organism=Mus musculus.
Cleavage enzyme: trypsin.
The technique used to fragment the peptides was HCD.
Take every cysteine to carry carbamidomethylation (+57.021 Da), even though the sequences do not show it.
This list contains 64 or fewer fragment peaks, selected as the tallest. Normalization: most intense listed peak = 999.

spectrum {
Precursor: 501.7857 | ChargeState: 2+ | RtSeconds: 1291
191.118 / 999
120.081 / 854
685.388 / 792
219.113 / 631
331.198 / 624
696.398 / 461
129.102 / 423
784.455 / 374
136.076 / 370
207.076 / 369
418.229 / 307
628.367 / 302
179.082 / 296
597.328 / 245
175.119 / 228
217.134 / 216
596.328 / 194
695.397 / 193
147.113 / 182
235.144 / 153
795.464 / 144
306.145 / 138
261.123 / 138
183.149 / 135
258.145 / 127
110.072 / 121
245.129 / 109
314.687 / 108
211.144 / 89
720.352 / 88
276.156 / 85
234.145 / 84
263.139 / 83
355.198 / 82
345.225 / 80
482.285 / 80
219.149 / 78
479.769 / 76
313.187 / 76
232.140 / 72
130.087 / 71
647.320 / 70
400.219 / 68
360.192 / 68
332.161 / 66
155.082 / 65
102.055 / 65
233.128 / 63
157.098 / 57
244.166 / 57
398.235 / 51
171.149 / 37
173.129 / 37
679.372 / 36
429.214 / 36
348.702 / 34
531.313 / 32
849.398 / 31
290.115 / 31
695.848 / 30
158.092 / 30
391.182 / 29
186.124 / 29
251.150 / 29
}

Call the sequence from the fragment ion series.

The neutral mass is 1001.557 Da for the 2+ precursor at m/z 501.7857.

Reading the y ions from the C-terminus, with water plus a proton (19.018) as the start:
y1 147.113: +128.095 = K
y2 234.145: +87.032 = S
y3 331.198: +97.053 = P
y4 418.229: +87.031 = S
y5 531.313: +113.084 = L/I
y6 628.367: +97.054 = P
y7 685.388: +57.021 = G
y8 784.455: +99.067 = V
End of the y ladder to MH+: 218.11 = a gap that fits A + F (order open)

What the steps support is [gap 218.11]VGPLSPSK; they leave the rest open. L = Leu or Ile.

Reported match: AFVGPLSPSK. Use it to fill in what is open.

The gap of 218.11 is AF, calculated 218.106.
The peptide's calculated mass is 1001.555 Da.

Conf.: confident
Assigned peaks:
ion	m/z
F immonium	120.081
y(1)-H2O+	129.102
y(1)-NH3+	130.087
y(1)+	147.113
int(GP)	155.082
int(VG)	157.098
int(PL-CO)	183.149
a(2)+	191.118
int(PL)	211.144
b(2)+	219.113
y(2)+	234.145
y(3)-H2O+	313.187
y(6)++	314.687
y(3)+	331.198
int(GPLS)	355.198
y(4)-H2O+	400.219
y(4)+	418.229
y(5)+	531.313
y(6)+	628.367
y(7)+	685.388
y(8)+	784.455